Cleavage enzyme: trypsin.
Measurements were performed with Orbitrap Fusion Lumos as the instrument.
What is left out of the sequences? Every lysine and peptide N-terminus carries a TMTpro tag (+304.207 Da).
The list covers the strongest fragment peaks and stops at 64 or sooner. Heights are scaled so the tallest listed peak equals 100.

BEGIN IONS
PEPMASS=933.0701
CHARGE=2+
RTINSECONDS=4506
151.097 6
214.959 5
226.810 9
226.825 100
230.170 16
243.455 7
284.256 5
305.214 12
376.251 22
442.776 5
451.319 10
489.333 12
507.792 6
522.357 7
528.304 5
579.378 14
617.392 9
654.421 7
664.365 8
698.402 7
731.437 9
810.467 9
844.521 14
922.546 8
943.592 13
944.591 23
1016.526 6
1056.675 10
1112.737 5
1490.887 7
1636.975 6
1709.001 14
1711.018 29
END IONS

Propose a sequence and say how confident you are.
ALGANLVLTEGAK
Match confidence: 99%

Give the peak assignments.
  305.214 intact tag
  376.251 b_1
  451.319 y_1
  489.333 b_2
  522.357 y_2
  579.378 y_3
  617.392 b_4
  731.437 b_5
  844.521 b_6
  922.546 y_6
  943.592 b_7
  1056.675 b_8

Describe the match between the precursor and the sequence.
-1.2 ppm, based on a calculated m/z of 933.0712.

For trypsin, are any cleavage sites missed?
No site was missed.

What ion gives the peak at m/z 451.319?
The peak at m/z 451.319 is y_1: the last residue (K), charge 1+.